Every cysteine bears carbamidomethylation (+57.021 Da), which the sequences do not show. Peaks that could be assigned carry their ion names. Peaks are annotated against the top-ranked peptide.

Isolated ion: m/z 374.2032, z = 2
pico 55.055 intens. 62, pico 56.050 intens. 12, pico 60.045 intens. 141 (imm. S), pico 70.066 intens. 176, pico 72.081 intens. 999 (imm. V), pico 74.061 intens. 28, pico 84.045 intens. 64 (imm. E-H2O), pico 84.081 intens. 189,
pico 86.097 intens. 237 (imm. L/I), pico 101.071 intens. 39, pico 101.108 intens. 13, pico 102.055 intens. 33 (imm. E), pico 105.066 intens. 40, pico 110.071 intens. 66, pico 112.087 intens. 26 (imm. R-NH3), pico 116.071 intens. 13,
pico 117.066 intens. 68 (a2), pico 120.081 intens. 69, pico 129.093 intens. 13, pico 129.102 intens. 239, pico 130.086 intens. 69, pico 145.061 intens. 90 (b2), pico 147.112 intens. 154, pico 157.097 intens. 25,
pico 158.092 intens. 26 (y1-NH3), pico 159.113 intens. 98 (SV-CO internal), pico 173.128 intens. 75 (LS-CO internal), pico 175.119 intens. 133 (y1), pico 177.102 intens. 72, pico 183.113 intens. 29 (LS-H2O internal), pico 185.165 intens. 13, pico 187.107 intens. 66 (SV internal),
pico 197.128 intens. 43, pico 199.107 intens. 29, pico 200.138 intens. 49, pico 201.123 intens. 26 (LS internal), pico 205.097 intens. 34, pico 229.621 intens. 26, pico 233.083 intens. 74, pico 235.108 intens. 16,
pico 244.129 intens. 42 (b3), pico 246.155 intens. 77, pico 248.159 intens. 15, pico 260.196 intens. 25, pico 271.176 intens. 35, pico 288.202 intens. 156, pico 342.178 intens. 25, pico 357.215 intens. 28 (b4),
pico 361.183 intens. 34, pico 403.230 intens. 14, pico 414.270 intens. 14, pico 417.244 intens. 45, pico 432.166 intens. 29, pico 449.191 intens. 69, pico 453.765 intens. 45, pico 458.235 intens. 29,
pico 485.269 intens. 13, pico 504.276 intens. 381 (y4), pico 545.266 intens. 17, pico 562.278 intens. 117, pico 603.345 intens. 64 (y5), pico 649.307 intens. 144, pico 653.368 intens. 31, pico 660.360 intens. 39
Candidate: GSVLSER
Match probability: 0.50

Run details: The study's record names Macaca mulatta and Rattus norvegicus. The protease used was trypsin. Spectrometer: Q Exactive.